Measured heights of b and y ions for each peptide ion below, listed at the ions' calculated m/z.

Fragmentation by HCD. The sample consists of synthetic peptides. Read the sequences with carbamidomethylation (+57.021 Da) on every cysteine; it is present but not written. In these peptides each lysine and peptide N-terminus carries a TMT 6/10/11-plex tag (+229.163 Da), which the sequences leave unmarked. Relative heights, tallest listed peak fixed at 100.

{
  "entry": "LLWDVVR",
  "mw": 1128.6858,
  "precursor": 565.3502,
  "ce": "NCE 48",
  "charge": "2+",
  "mz": [175.119,274.187,343.254,373.256,456.338,488.283,642.418,674.362,757.445,787.446,856.513],
  "rel_int": [100,12,59,65,41,7,8,5,70,7,4],
  "assignment": ["y1","y2","b1","y3","b2","y4","b3","y5","b4","y6","b5"]
}

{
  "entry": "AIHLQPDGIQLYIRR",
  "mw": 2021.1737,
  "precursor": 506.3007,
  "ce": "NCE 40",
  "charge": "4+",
  "mz": [175.119,276.179,301.207,331.220,332.721,360.729,396.750,414.291,424.759,444.304,481.301,509.811,531.301,551.350,567.325,615.851,664.434,679.881,720.452,736.423,792.493,848.510,1133.643],
  "rel_int": [58,47,40,4,5,2,11,100,2,3,2,65,5,69,13,34,11,4,3,3,5,4,2],
  "assignment": ["y1","b3++","b1","y2","b4++","y5++","b5++","b2","y6++","y3","y7++","y8++","b8++","b3","y9++","y10++","b4","y11++","y5","y12++","b5","y6","y9"]
}

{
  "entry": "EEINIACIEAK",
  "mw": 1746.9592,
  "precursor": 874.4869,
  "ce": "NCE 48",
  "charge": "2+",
  "mz": [359.213,376.276,447.313,488.255,576.355,601.339,689.440,715.382,828.466,849.470,899.504,920.507,1059.534],
  "rel_int": [59,20,22,100,10,28,3,60,13,4,8,4,2],
  "assignment": ["b1","y1","y2","b2","y3","b3","y4","b4","b5","y5","b6","y6","b7"]
}

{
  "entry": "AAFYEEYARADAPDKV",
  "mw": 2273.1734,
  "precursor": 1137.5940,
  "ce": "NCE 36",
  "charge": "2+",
  "mz": [301.207,372.244,475.344,519.313,665.835,667.867,687.424,732.388,758.461,758.867,794.386,811.419,873.488,878.441,900.426,940.461,944.525,1079.054,1103.525,1171.663,1174.562,1330.663,1334.727,1401.700,1516.727,1755.875,1799.844],
  "rel_int": [31,37,100,29,2,8,27,10,73,29,4,18,6,2,29,18,8,4,8,4,8,4,4,4,33,2,8],
  "assignment": ["b1","b2","y2","b3","b9++","y10++","y4","y11++","y5","b11++","b12++","b5","y6","y13++","b14++","b6","y7","b15++","b7","y9","b8","b9","y10","b10","b11","y13","b14"]
}

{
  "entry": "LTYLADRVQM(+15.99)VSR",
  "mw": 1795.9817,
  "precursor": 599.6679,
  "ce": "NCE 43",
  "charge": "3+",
  "mz": [175.119,262.151,343.254,361.219,444.302,531.811,581.345,607.365,645.374,720.449,768.426,791.486,906.513,1289.741],
  "rel_int": [100,21,54,23,66,25,6,89,31,44,6,18,27,4],
  "assignment": ["y1","y2","b1","y3","b2","b7++","b8++","b3","b9++","b4","b11++","b5","b6","b9"]
}

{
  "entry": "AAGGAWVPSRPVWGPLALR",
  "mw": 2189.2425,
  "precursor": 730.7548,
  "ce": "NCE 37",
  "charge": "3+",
  "mz": [175.119,301.207,372.244,429.266,486.287,557.324,582.854,591.833,626.398,674.896,724.430,743.404,782.933,811.444,812.478,817.470,842.472,881.499,910.010,916.512,945.529,952.031,1008.599],
  "rel_int": [92,37,17,6,13,89,7,46,16,23,10,90,10,52,32,6,56,10,24,24,41,36,100],
  "assignment": ["y1","b1","b2","b3","b4","b5","y10++","b10++","y6","y12++","y13++","b6","b13++","b14++","y7","y14++","b7","y16++","y17++","b16++","y18++","b17++","y9"]
}

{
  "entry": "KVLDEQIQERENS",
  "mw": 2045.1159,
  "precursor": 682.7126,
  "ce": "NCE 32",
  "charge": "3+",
  "mz": [106.050,220.093,294.218,343.752,349.135,400.294,457.807,505.237,522.329,586.358,634.279,642.900,686.497,706.929,762.338,771.451,875.422,914.608,1003.480,1043.650,1132.523,1171.709,1247.550,1360.634,1459.702],
  "rel_int": [1,2,12,19,1,22,100,10,24,52,6,26,2,16,14,10,9,2,6,2,18,2,7,4,2],
  "assignment": ["y1","y2","b1++","b2++","y3","b3++","b4++","y4","b5++","b6++","y5","b7++","b2","b8++","y6","b9++","y7","b4","y8","b5","y9","b6","y10","y11","y12"]
}

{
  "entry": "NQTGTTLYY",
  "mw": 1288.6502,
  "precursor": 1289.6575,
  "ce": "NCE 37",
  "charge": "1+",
  "mz": [344.213,345.145,472.272,573.319,630.341,731.389,832.436,945.520],
  "rel_int": [100,4,87,45,50,80,76,24],
  "assignment": ["b1","y2","b2","b3","b4","b5","b6","b7"]
}